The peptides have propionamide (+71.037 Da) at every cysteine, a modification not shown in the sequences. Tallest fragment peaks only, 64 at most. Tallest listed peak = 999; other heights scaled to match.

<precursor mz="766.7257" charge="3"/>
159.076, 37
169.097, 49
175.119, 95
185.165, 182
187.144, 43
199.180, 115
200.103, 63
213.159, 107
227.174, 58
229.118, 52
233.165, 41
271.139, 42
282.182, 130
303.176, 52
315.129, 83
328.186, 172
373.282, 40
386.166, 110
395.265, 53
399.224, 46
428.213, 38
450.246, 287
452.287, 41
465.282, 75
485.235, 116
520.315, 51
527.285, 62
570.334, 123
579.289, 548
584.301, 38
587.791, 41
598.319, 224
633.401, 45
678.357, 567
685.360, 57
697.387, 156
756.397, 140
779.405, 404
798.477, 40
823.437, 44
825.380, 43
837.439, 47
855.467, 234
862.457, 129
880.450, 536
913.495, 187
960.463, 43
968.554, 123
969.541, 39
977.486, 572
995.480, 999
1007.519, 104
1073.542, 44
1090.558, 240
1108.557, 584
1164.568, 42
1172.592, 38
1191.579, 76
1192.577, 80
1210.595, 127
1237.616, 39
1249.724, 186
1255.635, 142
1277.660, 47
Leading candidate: VLDAQAVGTSTFLDTTVEFQR
Certainty: near certain
Could also be: nothing close
Molecular formula: C101H160N26O35; Theoretical neutral mass: 2297.1539 Da; Error: +0.6 ppm; Explained intensity: 64%; Cleavages seen: 16 of 20; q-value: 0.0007; Observed mass: 2297.155 Da
Fragment matches: 159.076 = int GT, 175.119 = y1, 185.165 = a2, 200.103 = int AQ, 213.159 = b2, 229.118 = int LD, 271.139 = int AQA, 303.176 = y2, 315.129 = int DAQ, 328.186 = b3, 386.166 = int DAQA, 399.224 = b4, 428.213 = int LDAQ, 450.246 = y3, 527.285 = b5, 579.289 = y4, 598.319 = b6, 678.357 = y5, 697.387 = b7, 779.405 = y6, 837.439 = b9-H2O, 880.450 = y7, 995.480 = y8, 1090.558 = y9-H2O, 1108.557 = y9, 1172.592 = b12-H2O, 1237.616 = y10-H2O, 1255.635 = y10

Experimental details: Species sampled: Flavobacterium johnsoniae. Sample details: strain: CJ1827 (streptomycin-resistant derivative of ATCC 17061); material: cell lysate; medium: Casitone Yeast Extract (CYE); extract: anti-GFP co-immunoprecipitation after DSSO cross-linking. The sample was digested using trypsin. The mass spectrometer was Q Exactive Plus. Processing: isotope clusters collapsed and converted to charge 1; other peaks left as measured.